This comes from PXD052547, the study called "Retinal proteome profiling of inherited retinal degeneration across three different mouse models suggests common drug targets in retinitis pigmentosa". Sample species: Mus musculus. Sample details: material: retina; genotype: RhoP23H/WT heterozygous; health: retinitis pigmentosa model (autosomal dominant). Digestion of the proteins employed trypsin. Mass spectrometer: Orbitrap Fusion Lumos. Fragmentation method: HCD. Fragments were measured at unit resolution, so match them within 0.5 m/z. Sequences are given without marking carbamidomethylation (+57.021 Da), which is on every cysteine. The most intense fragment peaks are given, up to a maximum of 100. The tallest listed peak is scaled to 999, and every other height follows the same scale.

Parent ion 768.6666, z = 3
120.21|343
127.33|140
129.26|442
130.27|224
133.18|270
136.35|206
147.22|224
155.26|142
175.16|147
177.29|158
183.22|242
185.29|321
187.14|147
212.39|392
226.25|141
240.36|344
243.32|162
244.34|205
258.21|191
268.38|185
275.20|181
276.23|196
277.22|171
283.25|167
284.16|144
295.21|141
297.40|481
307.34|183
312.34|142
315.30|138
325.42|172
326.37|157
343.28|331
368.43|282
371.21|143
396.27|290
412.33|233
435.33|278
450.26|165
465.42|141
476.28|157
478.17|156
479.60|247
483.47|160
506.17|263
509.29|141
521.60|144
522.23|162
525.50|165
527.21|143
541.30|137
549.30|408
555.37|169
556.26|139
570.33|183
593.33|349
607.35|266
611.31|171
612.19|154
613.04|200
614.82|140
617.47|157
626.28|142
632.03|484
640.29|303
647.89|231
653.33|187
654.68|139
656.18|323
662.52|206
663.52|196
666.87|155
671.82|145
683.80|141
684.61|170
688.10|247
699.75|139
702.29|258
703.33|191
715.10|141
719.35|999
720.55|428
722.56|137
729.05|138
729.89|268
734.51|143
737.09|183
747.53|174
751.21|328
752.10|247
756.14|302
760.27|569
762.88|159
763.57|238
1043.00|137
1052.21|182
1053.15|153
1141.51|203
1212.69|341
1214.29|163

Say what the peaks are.
Imm-F at 120.21 | y1 at 147.22 | b2 at 258.21 | y2 at 275.20 | b3 at 315.30 | y3 at 435.33 | b4 at 478.17 | y4 at 549.30 | b9++ at 570.33 | b5 at 607.35 | y11++ at 632.03 | y5 at 662.52 | y6 at 719.35 | y6 M+1 at 720.55 | b12++ at 729.05 | precursor-H2O+++ at 762.88

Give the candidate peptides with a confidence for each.
1) KEGYECDCPLGFEGLNCQK, probability 99%